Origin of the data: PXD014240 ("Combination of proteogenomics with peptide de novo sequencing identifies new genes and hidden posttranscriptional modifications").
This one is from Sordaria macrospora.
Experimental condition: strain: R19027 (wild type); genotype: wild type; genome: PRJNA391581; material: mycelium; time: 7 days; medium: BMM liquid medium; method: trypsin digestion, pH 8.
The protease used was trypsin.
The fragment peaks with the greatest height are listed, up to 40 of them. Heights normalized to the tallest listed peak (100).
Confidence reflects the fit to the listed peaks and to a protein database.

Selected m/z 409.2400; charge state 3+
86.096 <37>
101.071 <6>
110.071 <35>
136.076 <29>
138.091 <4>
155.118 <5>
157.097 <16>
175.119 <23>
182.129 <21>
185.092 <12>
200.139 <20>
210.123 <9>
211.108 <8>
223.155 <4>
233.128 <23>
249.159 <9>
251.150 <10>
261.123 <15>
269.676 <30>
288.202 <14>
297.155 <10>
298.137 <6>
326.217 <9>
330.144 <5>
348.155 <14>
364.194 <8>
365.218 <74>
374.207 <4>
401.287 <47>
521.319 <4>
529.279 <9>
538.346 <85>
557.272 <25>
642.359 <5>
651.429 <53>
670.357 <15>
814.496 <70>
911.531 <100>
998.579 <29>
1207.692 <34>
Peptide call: QVSPYLHLLR
Confidence in the match: high
Mods: none
Formula: C57H92N16O14
Precursor mass error: +0.2 ppm
Explained intensity: 71%
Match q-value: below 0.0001
Labelled peaks:
L/I immonium	86.096
a1	101.071
H immonium	110.071
Y immonium	136.076
internal SP-CO	157.097
y1	175.119
internal SP	185.092
a2	200.139
b2-H2O	210.123
b2-NH3	211.108
internal LH-CO	223.155
internal PY-CO	233.128
internal LH	251.150
internal PY	261.123
y4^2+	269.676
y2	288.202
b3-H2O	297.155
b3-NH3	298.137
y5^2+	326.217
internal SPY-H2O	330.144
internal SPY	348.155
internal PYL	374.207
y3	401.287
y4-NH3	521.319
y4	538.346
b5-H2O	557.272
y5	651.429
b6-H2O	670.357
y6	814.496
y8	998.579